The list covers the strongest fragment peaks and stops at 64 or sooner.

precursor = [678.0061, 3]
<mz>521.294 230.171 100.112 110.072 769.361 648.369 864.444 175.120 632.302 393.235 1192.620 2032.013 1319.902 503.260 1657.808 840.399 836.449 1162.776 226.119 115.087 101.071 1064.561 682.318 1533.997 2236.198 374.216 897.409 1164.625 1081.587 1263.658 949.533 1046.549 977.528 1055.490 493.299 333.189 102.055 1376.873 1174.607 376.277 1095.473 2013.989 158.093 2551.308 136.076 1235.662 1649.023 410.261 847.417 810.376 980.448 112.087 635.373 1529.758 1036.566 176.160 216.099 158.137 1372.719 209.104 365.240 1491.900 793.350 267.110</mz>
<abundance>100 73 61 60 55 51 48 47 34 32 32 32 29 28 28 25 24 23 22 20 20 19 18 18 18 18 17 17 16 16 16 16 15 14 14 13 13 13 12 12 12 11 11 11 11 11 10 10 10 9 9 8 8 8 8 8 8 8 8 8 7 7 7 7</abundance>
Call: [TMT6plex]-RFDSELSQAHEEAQR
Confidence: 0.99
Close rivals: none found
Mass error: -0.4 ppm
Matched intensity: 55%
Cleavages seen: 10 of 14
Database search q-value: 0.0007
Protein: Unconventional myosin-XVIIIa (MYO18A, Q92614)
Protein positions: 1462-1476
Observed mass: 2030.996 Da
Order taken from the database: R1-D3, S4-E5, A13-Q14
Assignments: 101.071: imm(Q), 102.055: imm(E), 110.072: imm(H), 112.087: imm(R-NH3), 158.093: y1-NH3+, 175.120: y1+, 230.171: tag ion, 374.216: y3+, 503.260: y4+, 632.302: y5+, 648.369: b3+, 769.361: y6+, 836.449: a5+, 840.399: y7+, 847.417: b5-NH3+, 864.444: b5+, 949.533: a6+, 977.528: b6+, 1036.566: a7+, 1046.549: b7-H2O+, 1055.490: y9+, 1064.561: b7+, 1164.625: a8+, 1174.607: b8-H2O+, 1192.620: b8+, 1235.662: a9+, 1263.658: b9+, 1529.758: b11+, 2032.013: p+

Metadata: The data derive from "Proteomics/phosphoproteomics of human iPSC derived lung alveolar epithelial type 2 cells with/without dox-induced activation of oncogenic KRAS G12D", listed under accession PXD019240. The analysed material came from Homo sapiens. Conditions of this sample: strain: iPSC line with NKX2-1 GFP and SFTPC tdTomato reporters; material: iPSC-derived alveolar epithelial type 2 cells; genotype: doxycycline-inducible KRAS G12D in AAVS1; extract: whole proteome; tmt mix: doxycycline vs vehicle. Digestion of the proteins employed trypsin. The peptides were measured on Q Exactive HF-X. Processing: isotope clusters collapsed and converted to charge 1; other peaks left as measured.